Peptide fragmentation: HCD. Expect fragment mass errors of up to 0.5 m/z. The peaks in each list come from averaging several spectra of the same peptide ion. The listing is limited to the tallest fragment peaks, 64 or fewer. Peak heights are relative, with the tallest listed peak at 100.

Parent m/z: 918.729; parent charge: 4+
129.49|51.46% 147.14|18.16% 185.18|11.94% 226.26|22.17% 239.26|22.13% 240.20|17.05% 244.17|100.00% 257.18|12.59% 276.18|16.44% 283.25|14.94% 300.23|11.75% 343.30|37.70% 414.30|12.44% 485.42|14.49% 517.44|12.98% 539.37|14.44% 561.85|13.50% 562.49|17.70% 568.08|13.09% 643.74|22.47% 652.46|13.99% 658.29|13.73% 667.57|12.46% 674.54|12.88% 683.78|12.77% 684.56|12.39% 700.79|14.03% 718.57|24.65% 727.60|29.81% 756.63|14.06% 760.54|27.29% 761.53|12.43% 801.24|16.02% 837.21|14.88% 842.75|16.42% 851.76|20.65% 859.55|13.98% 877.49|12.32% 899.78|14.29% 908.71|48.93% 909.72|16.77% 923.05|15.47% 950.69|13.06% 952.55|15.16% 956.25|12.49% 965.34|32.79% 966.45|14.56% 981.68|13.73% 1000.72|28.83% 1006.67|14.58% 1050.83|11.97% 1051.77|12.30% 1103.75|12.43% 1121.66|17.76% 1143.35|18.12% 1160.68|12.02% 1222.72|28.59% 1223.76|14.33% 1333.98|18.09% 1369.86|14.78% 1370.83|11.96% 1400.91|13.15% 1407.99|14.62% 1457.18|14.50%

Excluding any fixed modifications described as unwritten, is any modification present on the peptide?
No, none.

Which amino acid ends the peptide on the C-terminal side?
The residue is lysine (K).

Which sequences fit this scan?
1. KQPGKPQETTISASFTNLATTTFTDFVFQAAVPK (confidence 99%)

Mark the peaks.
{"147.14": "y1+", "244.17": "y2+", "343.30": "y3+", "414.30": "y4+", "485.42": "y5+", "760.54": "y7+", "859.55": "y8+", "1006.67": "y9+", "1121.66": "y10+", "1222.72": "y11+", "1369.86": "y12+", "837.21": "y15++", "257.18": "b2+", "129.49": "b2++", "539.37": "b5+", "727.60": "b14++", "801.24": "b15++", "908.71": "b17++", "965.34": "b18++", "1000.72": "b19++", "1333.98": "b25++", "226.26": "y2-H2O+", "239.26": "b2-H2O+", "956.25": "b18-H2O++", "761.53": "y7+ isotope", "1223.76": "y11+ isotope", "1370.83": "y12+ isotope"}

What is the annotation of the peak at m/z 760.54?
At m/z 760.54: y7+, corresponding to the last 7 residues (FQAAVPK), charge 1+.

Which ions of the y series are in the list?
y1, y2, y3, y4, y5, y7, y8, y9, y10, y11, y12 and y15.

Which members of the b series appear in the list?
b2, b5, b14, b15, b17, b18, b19 and b25.